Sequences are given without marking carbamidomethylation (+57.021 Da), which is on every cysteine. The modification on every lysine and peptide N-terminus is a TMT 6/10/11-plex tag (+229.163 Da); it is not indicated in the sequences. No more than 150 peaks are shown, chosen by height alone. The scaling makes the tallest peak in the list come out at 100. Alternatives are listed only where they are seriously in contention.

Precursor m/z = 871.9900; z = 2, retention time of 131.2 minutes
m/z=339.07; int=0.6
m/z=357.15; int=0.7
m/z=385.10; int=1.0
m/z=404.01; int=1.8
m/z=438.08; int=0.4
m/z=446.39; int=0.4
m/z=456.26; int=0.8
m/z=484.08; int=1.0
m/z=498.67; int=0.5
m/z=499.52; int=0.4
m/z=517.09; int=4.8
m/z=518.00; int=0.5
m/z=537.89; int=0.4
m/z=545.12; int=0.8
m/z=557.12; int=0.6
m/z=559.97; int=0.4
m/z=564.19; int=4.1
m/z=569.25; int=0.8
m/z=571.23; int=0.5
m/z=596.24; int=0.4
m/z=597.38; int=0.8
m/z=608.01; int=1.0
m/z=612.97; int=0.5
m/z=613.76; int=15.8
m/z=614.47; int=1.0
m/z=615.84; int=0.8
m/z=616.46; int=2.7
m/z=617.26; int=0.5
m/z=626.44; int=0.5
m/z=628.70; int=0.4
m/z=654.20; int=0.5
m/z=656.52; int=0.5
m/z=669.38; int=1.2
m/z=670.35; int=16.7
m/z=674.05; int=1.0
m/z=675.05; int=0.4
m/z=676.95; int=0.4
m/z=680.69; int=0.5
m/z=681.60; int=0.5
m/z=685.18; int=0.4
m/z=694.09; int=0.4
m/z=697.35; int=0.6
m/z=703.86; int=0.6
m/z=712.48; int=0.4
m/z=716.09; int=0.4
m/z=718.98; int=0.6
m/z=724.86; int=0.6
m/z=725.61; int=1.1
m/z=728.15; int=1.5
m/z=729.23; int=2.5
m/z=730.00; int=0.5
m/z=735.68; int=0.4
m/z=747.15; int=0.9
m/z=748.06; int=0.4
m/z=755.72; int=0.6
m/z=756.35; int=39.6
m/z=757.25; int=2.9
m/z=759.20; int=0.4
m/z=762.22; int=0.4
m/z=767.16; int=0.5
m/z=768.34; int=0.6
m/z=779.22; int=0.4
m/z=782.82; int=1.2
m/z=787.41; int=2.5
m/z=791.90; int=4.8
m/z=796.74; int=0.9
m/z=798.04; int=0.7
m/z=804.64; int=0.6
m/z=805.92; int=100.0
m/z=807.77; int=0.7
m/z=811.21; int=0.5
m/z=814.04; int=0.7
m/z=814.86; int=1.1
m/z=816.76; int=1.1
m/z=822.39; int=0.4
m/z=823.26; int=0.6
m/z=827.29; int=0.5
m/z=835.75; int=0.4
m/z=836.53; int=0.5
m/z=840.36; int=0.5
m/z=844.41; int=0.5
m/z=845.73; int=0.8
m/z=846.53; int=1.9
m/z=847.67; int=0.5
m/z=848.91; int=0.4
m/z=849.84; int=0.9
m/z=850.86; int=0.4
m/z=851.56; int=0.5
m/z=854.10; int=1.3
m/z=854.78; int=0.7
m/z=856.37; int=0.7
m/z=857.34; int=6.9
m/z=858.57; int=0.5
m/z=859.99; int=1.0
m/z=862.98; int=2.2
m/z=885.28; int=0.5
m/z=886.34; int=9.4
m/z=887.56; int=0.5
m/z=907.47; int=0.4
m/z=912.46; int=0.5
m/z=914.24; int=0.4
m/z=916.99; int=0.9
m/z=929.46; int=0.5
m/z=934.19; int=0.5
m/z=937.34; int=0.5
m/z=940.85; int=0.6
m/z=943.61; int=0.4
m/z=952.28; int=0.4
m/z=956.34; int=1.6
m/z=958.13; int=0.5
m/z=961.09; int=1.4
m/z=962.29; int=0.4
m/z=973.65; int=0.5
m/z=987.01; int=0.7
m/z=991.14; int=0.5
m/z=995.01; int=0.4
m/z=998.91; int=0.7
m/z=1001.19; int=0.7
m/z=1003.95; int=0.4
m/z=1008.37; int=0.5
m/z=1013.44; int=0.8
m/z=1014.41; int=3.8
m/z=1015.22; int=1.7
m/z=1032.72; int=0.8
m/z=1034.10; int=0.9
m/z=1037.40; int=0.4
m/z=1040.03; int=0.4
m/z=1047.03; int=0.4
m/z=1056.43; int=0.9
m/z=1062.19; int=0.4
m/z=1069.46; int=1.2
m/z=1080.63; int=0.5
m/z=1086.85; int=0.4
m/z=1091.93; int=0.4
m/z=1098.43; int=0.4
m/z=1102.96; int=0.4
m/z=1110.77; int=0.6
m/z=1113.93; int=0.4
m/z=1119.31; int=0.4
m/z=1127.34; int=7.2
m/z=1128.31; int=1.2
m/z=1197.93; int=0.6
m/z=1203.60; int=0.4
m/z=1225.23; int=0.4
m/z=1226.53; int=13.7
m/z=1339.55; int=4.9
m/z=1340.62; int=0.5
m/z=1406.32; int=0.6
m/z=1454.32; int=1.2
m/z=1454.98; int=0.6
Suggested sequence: SEVELVQLVIDGVN 0.50; SEVELVQIVIDGVN 0.50
Measured neutral mass: 1741.965 Da
Assigned peaks (best match):
517.09	y5
518.00	y5 isotope
729.23	y7
787.41	b5
857.34	y8
862.98	parent-18(2+)
886.34	b6
1014.41	b7
1015.22	b7 isotope
1127.34	b8
1128.31	b8 isotope
1226.53	b9
1339.55	b10
1340.62	b10 isotope

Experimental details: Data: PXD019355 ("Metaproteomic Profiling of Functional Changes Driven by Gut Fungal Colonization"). Species of origin: Mus musculus. Sample conditions: material: jejunal tissue. Cleaved with trypsin. Instrument used: Orbitrap Fusion Lumos. Fragmentation used: CID. Fragment masses are of low resolution, good to about 0.5 m/z.